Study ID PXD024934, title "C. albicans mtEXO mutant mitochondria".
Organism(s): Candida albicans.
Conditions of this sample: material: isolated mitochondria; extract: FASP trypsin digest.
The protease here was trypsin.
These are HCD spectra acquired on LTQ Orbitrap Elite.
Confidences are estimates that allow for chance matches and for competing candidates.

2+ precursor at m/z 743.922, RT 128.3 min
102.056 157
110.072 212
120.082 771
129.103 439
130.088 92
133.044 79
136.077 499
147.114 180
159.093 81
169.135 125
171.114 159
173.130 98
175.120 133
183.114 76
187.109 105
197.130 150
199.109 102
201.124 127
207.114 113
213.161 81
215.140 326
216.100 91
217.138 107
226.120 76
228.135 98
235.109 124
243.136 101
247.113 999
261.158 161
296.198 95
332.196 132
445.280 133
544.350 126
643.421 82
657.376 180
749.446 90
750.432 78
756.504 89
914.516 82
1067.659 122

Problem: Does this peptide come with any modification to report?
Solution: Yes. What should be reported: carbamidomethylation on C5.

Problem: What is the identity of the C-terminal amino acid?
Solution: Lysine [K].

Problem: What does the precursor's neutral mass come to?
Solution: Using (m/z − 1.00728) × 2, the mass is 1485.829 Da.

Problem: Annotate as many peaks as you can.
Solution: 147.114 y1 +K | 261.158 y2 +N | 332.196 y3 +A | 445.280 y4 +L | 544.350 y5 +V | 643.421 y6 +V | 756.504 y7 +L | 243.136 b2 +EL | 129.103 y1-H2O | 130.088 y1-NH3 | 102.056 a1 | 215.140 a2 | 133.044 imm(C(cam))

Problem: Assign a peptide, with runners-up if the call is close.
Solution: ELTNC[Carbamidomethyl]LLVVLANK (99%)

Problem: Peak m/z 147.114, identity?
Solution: The peak at m/z 147.114 is assigned to y1, which represents the last residue (K), charge 1+.